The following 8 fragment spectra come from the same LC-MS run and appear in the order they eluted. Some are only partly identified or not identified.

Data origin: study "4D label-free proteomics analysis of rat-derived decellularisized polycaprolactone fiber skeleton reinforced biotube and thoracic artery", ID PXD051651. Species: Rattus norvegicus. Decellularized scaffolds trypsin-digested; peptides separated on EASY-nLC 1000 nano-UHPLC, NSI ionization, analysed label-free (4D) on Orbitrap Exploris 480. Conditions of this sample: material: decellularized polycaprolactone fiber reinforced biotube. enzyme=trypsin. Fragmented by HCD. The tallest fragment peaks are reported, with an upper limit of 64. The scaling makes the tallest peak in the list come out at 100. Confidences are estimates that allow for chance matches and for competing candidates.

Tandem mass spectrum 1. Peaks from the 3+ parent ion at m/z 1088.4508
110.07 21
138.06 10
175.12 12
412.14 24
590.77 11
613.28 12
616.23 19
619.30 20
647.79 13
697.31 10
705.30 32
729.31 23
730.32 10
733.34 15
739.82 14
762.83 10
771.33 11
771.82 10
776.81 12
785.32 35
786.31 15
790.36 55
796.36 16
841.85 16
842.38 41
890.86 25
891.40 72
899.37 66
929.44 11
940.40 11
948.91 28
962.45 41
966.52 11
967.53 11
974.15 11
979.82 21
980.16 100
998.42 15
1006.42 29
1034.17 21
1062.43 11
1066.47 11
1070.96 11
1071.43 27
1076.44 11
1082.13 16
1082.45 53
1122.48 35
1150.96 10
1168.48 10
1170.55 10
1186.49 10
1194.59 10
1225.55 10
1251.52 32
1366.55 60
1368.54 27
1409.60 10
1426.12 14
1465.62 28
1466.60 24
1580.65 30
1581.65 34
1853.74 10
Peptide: C[+57.0215]NHGFILSHNNDC[+57.0215]IDVDEC[+57.0215]ATGNGNLC[+57.0215]R selected as M+1 (99%)
Fragment assignments: y1 175.12; y5 619.30; y6 733.34; y7 790.36; y8 891.40; y9 962.45; y10 1122.48; y11 1251.52; y12 1366.55; y13 1465.62; y14 1580.65; y16 1853.74; y25²⁺ 1426.12; b3 412.14; b5 616.23; b6 729.31; b7 842.38; b8 929.44; b9 1066.47; b10²⁺ 590.77; b11²⁺ 647.79; b12 1409.60; b12²⁺ 705.30; b13²⁺ 785.32; b14²⁺ 841.85; b15²⁺ 899.37; b16²⁺ 948.91; b17²⁺ 1006.42; b18²⁺ 1070.96; b19²⁺ 1150.96; b20²⁺ 1186.49; b13-NH3²⁺ 776.81; b15-NH3²⁺ 890.86; b16-NH3²⁺ 940.40; b18-NH3²⁺ 1062.43; precursor-H2O³⁺ 1082.13; precursor-NH3³⁺ 1082.45; imm(H) 110.07; y14 isotope 1581.65

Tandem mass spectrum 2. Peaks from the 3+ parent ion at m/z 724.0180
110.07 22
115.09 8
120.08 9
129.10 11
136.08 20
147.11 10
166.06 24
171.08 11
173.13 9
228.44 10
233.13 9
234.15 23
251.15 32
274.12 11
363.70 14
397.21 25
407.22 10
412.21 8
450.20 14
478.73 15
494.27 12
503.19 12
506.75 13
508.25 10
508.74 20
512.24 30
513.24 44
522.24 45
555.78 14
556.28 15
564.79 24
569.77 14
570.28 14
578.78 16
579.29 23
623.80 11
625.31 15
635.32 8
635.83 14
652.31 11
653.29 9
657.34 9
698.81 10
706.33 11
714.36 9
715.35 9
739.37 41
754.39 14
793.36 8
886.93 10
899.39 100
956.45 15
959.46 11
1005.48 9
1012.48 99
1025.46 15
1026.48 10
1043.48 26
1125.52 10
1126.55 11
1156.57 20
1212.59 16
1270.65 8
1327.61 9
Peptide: IHKDPYSDSILC[+57.0215]NIDYSK selected as M+2 (99%)
Fragment assignments: y1 147.11; y2 234.15; y3 397.21; y4 512.24; y5 625.31; y6 739.37; y7 899.39; y7²⁺ 450.20; y8 1012.48; y8²⁺ 506.75; y10 1212.59; y11 1327.61; y16²⁺ 959.46; b2 251.15; b4 494.27; b6 754.39; b8 956.45; b8²⁺ 478.73; b9 1043.48; b9²⁺ 522.24; b10 1156.57; b10²⁺ 578.78; b11²⁺ 635.32; b12²⁺ 715.35; y1-H2O 129.10; y12-H2O²⁺ 698.81; b7-H2O²⁺ 412.21; b9-H2O 1025.46; b9-H2O²⁺ 513.24; b10-H2O²⁺ 569.77; b12-H2O²⁺ 706.33; internal-LC[+57.0215] 274.12; imm(H) 110.07; imm(Y) 136.08; b10²⁺ isotope 579.29

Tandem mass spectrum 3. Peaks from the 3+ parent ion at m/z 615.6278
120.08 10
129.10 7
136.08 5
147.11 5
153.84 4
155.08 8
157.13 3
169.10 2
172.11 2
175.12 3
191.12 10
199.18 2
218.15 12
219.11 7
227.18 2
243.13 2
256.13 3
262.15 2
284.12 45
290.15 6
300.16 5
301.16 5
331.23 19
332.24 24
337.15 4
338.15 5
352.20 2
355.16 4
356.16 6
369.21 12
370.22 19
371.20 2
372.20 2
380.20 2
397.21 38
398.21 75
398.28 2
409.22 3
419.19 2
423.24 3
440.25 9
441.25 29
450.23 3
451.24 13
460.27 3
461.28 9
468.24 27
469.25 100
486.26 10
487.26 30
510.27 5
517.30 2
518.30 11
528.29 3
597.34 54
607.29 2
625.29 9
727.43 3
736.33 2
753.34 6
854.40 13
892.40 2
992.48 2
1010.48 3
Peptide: AFALDTSEGVTQDTFSR (90%)
Fragment assignments: y1 175.12; y2 262.15; y3 409.22; y4 510.27; y5 625.29; y6 753.34; y7 854.40; y9 1010.48; b2 219.11; b3 290.15; b9 892.40; y5-H2O 607.29; y6-NH3 736.33; y7-NH3²⁺ 419.19; y9-H2O 992.48; a2 191.12; imm(F) 120.08

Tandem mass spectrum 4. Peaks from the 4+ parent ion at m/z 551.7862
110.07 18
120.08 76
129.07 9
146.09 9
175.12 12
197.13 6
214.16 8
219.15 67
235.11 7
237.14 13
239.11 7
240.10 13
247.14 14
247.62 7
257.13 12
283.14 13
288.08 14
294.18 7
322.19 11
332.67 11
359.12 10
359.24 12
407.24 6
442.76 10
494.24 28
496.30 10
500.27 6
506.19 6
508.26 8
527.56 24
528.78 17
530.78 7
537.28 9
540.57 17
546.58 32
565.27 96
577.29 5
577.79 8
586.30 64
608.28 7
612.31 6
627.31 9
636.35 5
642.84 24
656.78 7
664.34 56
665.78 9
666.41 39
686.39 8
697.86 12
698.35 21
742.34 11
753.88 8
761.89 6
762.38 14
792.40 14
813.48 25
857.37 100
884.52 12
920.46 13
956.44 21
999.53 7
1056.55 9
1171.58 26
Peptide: HVEQAVQQLN[+0.9840]GDAFLGHALR (90%)
Fragment assignments: y1 175.12; y3 359.24; y4 496.30; y6 666.41; y7 813.48; y7²⁺ 407.24; y8 884.52; y8²⁺ 442.76; y9 999.53; y9²⁺ 500.27; y10 1056.55; y10²⁺ 528.78; y11 1171.58; y11²⁺ 586.30; y12²⁺ 642.84; b2 237.14; b4 494.24; b4²⁺ 247.62; b5 565.27; b5²⁺ 283.14; b6 664.34; b6²⁺ 332.67; b7 792.40; b8 920.46; y11-H2O²⁺ 577.29; y11-NH3²⁺ 577.79; y13-H2O²⁺ 697.86; y13-NH3²⁺ 698.35; y14-H2O²⁺ 761.89; y14-NH3²⁺ 762.38; a5 537.28; a6 636.35; internal-QQ 257.13; internal-N[+0.9840]GD 288.08; internal-HAL 322.19; internal-N[+0.9840]GDA 359.12; imm(H) 110.07; imm(F) 120.08

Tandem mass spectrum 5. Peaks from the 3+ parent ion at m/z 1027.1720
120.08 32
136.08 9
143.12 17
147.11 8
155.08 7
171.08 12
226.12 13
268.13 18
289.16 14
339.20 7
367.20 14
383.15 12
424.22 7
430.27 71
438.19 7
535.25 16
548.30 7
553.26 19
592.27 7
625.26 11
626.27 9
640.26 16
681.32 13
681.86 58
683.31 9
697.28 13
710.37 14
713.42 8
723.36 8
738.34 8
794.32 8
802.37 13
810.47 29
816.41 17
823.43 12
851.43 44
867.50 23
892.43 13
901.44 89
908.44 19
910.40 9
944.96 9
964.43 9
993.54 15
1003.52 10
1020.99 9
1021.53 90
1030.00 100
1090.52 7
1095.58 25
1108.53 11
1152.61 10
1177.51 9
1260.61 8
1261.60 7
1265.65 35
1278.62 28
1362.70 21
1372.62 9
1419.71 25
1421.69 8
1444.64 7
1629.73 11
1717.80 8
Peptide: GIP[+15.9949]GPVGEQGLP[+15.9949]GSP[+15.9949]GPDGPP[+15.9949]GPMGPP[+15.9949]GLP[+15.9949]GLK (60%)
Fragment assignments: y1 147.11; y4 430.27; y7 713.42; y8 810.47; y9 867.50; y11 1095.58; y11²⁺ 548.30; y12 1152.61; y13 1265.65; y14 1362.70; y14²⁺ 681.86; y15 1419.71; y15²⁺ 710.37; y17²⁺ 816.41; y19²⁺ 901.44; y20²⁺ 944.96; y22²⁺ 1030.00; b8 723.36; b9 851.43; b10 908.44; b11 1021.53; b14 1278.62; b19 1717.80; y19-H2O²⁺ 892.43; y22-H2O²⁺ 1020.99; b11-H2O 1003.52; b14-H2O 1260.61; b14-NH3 1261.60; a2 143.12; a9 823.43; internal-GP 155.08; internal-P[+15.9949]G 171.08; internal-P[+15.9949]GP 268.13; internal-P[+15.9949]GPV 367.20; internal-P[+15.9949]GPVG 424.22; internal-P[+15.9949]GPVGE 553.26

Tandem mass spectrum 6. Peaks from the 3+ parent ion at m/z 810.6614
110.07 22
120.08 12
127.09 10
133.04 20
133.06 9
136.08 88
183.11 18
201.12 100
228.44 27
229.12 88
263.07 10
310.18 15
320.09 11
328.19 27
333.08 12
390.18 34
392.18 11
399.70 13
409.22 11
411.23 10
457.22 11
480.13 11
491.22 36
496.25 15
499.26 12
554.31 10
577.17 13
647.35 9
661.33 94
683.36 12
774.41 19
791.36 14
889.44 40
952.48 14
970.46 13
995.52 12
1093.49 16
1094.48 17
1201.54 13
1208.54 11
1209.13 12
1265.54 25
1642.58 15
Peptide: EVVTSDDGSDC[+57.0215]GDGM[+15.9949]DLGLTHSF (90%)
Fragment assignments: y3 390.18; y4 491.22; y6 661.33; y7 774.41; y8 889.44; y10 1093.49; y12 1265.54; b2 229.12; b3 328.19; y12-CH4SO 1201.54; b3-H2O 310.18; b4-H2O 411.23; a2 201.12; internal-M[+15.9949]D 263.07; internal-DGM[+15.9949] 320.09; internal-DC[+57.0215]G 333.08; internal-GLTH 409.22; imm(H) 110.07; imm(F) 120.08; imm(C(cam)) 133.04; y10 isotope 1094.48

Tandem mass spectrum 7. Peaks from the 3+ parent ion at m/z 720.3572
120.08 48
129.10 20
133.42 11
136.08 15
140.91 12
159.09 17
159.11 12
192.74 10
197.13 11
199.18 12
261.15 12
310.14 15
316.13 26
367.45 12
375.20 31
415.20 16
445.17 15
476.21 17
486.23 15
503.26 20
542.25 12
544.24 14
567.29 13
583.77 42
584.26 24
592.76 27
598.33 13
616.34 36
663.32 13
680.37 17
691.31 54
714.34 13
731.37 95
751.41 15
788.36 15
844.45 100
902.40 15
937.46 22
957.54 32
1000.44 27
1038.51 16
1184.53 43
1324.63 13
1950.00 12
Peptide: VPW[+31.9898]EFPPDTTLLDLQNNK (90%)
Fragment assignments: y2 261.15; y3 375.20; y4 503.26; y5 616.34; y6 731.37; y7 844.45; y8 957.54; b2 197.13; b3 415.20; b4 544.24; b5 691.31; b6 788.36; b8 1000.44; y1-H2O 129.10; y4-NH3 486.23; y6-NH3 714.34; b10-H2O 1184.53; internal-PPD 310.14; internal-PW[+31.9898]E 445.17; imm(F) 120.08; imm(W) 159.09

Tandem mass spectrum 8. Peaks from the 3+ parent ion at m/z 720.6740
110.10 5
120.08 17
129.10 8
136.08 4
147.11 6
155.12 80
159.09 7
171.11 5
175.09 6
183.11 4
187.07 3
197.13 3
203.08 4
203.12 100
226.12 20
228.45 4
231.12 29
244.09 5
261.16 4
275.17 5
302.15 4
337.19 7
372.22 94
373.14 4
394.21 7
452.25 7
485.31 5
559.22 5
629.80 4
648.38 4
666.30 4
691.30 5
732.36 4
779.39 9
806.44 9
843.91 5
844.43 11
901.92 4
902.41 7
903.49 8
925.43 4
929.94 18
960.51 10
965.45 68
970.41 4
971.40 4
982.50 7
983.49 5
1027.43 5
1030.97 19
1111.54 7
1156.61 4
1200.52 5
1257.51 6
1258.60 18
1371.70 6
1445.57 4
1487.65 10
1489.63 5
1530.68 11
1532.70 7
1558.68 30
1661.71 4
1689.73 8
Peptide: VMAGDEWLFEGPGTYIPQK with a sodium ion in place of a proton (+21.982 Da); the site is not settled (90%)
Fragment assignments: y1 147.11; y2 275.17; y3 372.22; y4 485.31; y5 648.38; y7 806.44; y8 903.49; y8²⁺ 452.25; y9 960.51; y10 1111.54; y11 1258.60; y11²⁺ 629.80; y12 1371.70; y13²⁺ 779.39; y14²⁺ 843.91; y16²⁺ 929.94; y17²⁺ 965.45; y18²⁺ 1030.97; b2 231.12; b3 302.15; b8 902.41; b10 1200.52; b11 1257.51; y1-H2O 129.10; a2 203.12; internal-MA-CO 175.09; internal-MA 203.08; internal-PQ 226.12; internal-AGD 244.09; internal-AGDE 373.14; imm(F) 120.08; imm(Y) 136.08; imm(W) 159.09